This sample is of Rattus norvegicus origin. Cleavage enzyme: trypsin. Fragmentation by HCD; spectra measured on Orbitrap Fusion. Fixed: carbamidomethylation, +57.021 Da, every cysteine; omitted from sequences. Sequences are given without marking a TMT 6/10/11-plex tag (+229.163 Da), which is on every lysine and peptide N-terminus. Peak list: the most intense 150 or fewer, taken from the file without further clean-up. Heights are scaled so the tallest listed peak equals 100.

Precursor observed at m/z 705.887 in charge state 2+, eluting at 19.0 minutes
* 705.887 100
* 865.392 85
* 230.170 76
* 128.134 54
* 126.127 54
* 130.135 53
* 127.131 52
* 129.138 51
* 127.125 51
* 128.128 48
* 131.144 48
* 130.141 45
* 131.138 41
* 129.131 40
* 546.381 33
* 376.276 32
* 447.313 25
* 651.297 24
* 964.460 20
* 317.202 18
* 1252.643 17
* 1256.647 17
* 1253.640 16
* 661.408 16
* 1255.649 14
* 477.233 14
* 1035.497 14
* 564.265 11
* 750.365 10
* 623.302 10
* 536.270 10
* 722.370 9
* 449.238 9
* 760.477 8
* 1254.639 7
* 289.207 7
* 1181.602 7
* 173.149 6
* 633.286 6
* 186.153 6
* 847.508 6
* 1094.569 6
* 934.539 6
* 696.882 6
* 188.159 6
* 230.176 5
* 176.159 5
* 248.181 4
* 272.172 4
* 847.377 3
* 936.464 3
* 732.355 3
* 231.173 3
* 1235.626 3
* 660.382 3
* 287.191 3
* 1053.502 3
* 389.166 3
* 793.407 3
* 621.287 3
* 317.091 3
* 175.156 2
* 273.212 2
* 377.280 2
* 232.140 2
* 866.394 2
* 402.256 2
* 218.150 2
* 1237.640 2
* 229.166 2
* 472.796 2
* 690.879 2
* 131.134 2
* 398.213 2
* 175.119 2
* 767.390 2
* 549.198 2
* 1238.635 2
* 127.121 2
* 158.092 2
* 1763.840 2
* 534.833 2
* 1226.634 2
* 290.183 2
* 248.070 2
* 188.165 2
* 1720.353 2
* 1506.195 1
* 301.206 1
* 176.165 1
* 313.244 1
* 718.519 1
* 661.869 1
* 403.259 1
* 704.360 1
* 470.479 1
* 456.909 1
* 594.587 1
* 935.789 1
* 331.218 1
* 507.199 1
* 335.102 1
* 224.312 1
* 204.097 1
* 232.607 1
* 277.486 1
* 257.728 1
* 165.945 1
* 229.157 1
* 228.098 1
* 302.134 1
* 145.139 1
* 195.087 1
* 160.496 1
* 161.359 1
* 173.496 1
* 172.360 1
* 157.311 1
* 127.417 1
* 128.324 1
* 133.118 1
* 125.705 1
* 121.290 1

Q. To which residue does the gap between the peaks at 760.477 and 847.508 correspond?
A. The spacing of 87.031 matches serine (S), whose residue mass is 87.032.

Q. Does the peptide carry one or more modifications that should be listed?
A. No.

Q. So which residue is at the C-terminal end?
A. K, that is, lysine.

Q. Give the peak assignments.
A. 126.127 [reporter ion], 127.121 [reporter ion], 127.125 [reporter ion], 127.131 [reporter ion], 128.128 [reporter ion], 128.134 [reporter ion], 129.131 [reporter ion], 129.138 [reporter ion], 130.135 [reporter ion], 130.141 [reporter ion], 131.134 [reporter ion], 131.138 [reporter ion], 131.144 [reporter ion], 230.170 [intact tag], 231.173 [intact tag M+1], 248.070 [int CS], 289.207 [a1], 302.134 [int SVD], 317.091 [int CSS-H2O], 317.202 [b1], 335.102 [int CSS], 376.276 [y1], 377.280 [y1 M+1], 389.166 [int SSVD], 447.313 [y2], 449.238 [a2], 477.233 [b2], 536.270 [a3], 546.381 [y3], 564.265 [b3], 623.302 [a4], 633.286 [b4-H2O], 651.297 [b4], 661.408 [y4], 696.882 [precursor-H2O²⁺], 705.887 [precursor²⁺], 722.370 [a5], 732.355 [b5-H2O], 750.365 [b5], 760.477 [y5], 847.377 [b6-H2O], 847.508 [y6], 865.392 [b6], 866.394 [b6 M+1], 934.539 [y7], 936.464 [a7], 964.460 [b7], 1035.497 [b8], 1094.569 [y8]

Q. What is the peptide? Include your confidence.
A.
1. SCSSVDVAK (99%)

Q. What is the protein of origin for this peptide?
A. Mitochondrial ribonuclease P catalytic subunit (Prorp, B5DF07), residues 151 to 159.

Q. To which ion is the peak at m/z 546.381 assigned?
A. The peak at m/z 546.381 comes from y3, that is, the last 3 residues (VAK), charge 1+.

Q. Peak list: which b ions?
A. b1, b2, b3, b4, b5, b6, b7 and b8.

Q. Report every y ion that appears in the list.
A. y1, y2, y3, y4, y5, y6, y7 and y8.